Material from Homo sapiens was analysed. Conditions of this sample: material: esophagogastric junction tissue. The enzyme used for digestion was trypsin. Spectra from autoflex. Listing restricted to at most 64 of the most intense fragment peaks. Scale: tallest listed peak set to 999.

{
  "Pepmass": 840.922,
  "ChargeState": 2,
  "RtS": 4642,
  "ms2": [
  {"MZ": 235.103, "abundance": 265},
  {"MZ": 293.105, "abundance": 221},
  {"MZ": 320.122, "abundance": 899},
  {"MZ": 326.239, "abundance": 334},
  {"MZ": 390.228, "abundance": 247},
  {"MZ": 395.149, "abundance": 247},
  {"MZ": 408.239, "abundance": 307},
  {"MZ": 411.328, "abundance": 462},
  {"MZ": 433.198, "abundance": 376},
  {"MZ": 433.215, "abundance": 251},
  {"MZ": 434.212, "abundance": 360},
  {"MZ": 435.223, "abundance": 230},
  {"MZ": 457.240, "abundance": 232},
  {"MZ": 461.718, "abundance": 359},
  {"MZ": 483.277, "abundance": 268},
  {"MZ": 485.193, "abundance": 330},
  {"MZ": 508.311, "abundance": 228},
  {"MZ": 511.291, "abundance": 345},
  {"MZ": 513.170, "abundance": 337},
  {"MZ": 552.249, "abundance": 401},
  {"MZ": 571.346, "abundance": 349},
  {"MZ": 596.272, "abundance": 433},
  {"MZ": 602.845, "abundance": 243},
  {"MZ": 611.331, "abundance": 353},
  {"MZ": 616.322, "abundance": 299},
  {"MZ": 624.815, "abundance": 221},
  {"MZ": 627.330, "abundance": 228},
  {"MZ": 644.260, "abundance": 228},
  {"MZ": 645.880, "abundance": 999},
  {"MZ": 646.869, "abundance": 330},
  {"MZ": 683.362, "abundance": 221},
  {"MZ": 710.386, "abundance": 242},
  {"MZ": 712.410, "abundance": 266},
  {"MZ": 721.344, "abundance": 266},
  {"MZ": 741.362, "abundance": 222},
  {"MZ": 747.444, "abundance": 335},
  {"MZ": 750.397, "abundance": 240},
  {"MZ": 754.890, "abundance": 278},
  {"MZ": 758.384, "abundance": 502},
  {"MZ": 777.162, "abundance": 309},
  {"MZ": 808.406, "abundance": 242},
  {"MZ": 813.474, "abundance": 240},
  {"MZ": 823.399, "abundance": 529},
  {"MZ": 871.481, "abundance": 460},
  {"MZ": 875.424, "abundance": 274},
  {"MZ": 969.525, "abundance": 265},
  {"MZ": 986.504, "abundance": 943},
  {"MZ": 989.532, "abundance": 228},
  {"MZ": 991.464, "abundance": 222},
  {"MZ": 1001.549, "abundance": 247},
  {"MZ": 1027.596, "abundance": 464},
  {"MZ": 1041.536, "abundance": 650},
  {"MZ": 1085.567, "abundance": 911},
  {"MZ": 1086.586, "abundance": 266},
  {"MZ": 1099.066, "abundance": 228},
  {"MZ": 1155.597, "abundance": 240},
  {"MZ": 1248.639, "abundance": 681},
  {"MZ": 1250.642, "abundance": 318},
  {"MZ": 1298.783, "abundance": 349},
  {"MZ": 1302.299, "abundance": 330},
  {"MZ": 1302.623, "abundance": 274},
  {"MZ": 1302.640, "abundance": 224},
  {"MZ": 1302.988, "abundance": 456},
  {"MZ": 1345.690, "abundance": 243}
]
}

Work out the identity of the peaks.
y8 at 986.504, y9 at 1085.567, b3 at 320.122, y10 at 1248.639, y6 at 758.384, y7 at 871.481, b5 at 596.272, y5 at 611.331, y3-NH3 at 408.239, y12++ at 754.890, b4 at 433.215, y6-NH3 at 741.362, y10++ at 624.815

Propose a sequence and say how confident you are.
GDFIYVDIFEGHLR (high, 99%)

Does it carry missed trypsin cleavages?
No site was missed.

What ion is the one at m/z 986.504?
The signal at m/z 986.504 corresponds to y8, namely the last 8 residues (DIFEGHLR), charge 1+.

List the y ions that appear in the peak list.
y5, y6, y7, y8, y9, y10 and y12.